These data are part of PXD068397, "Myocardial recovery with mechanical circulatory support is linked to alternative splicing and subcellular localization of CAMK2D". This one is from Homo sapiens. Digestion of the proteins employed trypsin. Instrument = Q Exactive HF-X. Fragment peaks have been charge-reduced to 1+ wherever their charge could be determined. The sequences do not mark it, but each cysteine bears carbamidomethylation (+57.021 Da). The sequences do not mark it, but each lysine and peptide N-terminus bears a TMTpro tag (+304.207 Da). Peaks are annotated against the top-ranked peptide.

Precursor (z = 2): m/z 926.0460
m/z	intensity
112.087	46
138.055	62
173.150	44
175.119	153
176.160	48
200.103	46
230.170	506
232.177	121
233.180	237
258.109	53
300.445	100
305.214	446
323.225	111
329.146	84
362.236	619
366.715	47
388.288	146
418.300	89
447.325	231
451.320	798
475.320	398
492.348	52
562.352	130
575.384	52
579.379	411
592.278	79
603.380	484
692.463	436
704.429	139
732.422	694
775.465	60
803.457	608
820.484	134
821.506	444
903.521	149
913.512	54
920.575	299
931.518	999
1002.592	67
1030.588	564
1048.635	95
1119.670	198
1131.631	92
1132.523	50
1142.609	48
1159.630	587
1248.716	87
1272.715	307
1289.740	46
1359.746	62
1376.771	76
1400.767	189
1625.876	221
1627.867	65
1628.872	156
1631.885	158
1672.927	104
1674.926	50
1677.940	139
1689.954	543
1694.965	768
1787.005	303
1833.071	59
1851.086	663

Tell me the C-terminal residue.
Lysine, symbol K.

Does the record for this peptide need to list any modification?
None.

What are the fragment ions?
  200.103 int(AQ)
  258.109 int(QE)
  305.214 cleaved tag
  329.146 int(QEA)
  362.236 b1
  447.325 a2
  451.320 y1
  475.320 b2
  562.352 y2-NH3
  575.384 a3
  579.379 y2
  603.380 b3
  692.463 y3
  704.429 a4
  732.422 b4
  775.465 a5
  803.457 b5
  821.506 y4
  903.521 a6
  913.512 b6-H2O
  920.575 y5
  931.518 b6
  1002.592 a7
  1030.588 b7
  1048.635 y6
  1119.670 y7
  1131.631 a8
  1142.609 b8-NH3
  1159.630 b8
  1248.716 y8
  1272.715 b9
  1359.746 y9-NH3
  1376.771 y9
  1400.767 b10
  1851.086 precursor

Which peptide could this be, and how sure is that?
GIQEAQVELQK
ID confidence: 0.99
Next best: -

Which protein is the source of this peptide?
Pyridoxal-dependent decarboxylase domain-containing protein 1 (PDXDC1, Q6P996), residues 616 to 626.

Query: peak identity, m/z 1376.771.
The signal at m/z 1376.771 corresponds to y9, namely the last 9 residues (QEAQVELQK), charge 1+.

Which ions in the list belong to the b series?
b1, b2, b3, b4, b5, b6, b7, b8, b9 and b10.

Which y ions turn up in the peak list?
y1, y2, y3, y4, y5, y6, y7, y8 and y9.